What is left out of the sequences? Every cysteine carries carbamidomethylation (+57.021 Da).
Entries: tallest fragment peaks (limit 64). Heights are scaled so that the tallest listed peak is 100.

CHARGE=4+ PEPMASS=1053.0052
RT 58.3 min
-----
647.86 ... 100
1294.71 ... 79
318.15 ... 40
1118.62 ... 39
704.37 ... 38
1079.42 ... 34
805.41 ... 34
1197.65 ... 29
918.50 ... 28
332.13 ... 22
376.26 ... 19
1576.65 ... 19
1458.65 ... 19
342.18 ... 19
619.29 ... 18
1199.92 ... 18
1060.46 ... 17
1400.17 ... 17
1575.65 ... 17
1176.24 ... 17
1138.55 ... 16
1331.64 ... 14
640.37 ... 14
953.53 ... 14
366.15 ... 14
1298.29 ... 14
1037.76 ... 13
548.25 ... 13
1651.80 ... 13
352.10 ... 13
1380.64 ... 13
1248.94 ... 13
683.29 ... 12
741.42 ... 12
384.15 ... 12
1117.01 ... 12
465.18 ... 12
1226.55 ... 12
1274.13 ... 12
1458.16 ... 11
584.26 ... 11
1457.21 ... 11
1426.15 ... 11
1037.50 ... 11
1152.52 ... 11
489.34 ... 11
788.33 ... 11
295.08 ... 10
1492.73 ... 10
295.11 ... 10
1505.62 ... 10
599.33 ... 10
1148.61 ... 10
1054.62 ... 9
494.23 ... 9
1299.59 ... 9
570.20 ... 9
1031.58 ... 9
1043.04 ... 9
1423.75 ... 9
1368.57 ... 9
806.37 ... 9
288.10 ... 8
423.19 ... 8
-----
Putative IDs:
1. IGM(ox)M(ox)FALSVDEALHDNFSDRDELFEPPFSTFEITKK	0.90
Calculated mass: 4207.9758 Da
Mass error: +3.8 ppm
Matched intensity: 50%
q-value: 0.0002
From protein: Succinyl-diaminopimelate desuccinylase (COPRO5265_0246, B5Y767)
Labelled peaks: int. M(ox)M(ox) (295.08); int. M(ox)F (295.11); b3 (318.15); int. PPF (342.18); int. GM(ox)M(ox) (352.10); int. M(ox)FA (366.15); y3 (376.26); b4 (465.18); y4 (489.34); b5-64 (548.25); y10^2+ (599.33); b6-64 (619.29); y11^2+ (647.86); b6 (683.29); y8 (953.53); y29^3+ (1138.55); y30^3+ (1176.24); y10 (1197.65); y31^3+ (1199.92); b11 (1226.55); y32^3+ (1248.94); y21^2+ (1274.13); y11 (1294.71); y22^2+ (1331.64); y23^2+ (1400.17); y12 (1423.75); b25^2+ (1458.16)

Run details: Digestion enzyme: trypsin. Fragmentation was carried out by HCD, with Q Exactive as the instrument.